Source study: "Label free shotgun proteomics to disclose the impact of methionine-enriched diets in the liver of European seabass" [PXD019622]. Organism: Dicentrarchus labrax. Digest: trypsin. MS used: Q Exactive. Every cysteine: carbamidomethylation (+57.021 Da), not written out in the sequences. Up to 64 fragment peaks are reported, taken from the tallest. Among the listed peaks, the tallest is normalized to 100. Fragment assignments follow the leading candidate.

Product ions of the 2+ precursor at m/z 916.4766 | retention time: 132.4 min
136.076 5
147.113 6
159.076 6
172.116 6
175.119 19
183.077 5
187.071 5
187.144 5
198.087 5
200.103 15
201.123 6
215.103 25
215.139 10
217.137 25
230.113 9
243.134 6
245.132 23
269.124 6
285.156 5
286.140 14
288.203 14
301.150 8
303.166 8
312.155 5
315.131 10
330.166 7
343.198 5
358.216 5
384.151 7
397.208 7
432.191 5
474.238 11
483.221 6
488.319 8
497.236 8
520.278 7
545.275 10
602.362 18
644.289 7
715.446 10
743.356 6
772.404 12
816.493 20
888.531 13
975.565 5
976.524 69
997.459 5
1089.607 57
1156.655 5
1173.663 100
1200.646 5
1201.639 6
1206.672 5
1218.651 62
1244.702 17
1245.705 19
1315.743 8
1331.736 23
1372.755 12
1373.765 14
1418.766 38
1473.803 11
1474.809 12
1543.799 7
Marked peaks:
175.119,y1+
288.203,y2+
488.319,y4+
602.362,y5+
715.446,y6+
816.493,y7+
976.524,y8+
1089.607,y9+
1218.651,y10+
1331.736,y11+
1418.766,y12+
215.103,b2+
286.140,b3+
743.356,b7+
1200.646,y10-H2O+
483.221,b5-H2O+
159.076,internal DA-CO
187.071,internal DA
187.144,internal TL-CO
200.103,internal AQ
201.123,internal SL
215.139,internal TL
243.134,internal LE
312.155,internal SLE-H2O
315.131,internal DAQ
330.166,internal SLE
1201.639,y10-H2O+ iso1
Top hit: VDAQSLEICTLNSIIR
How sure: 0.90
Alternatives: n/a
Chemical formula: C77H134N22O27S | Backbone bonds with an ion: 13 of 15 | Precursor neutral mass: 1830.939 Da | Order not fixed by the main ion series: V1-D2, S13-I14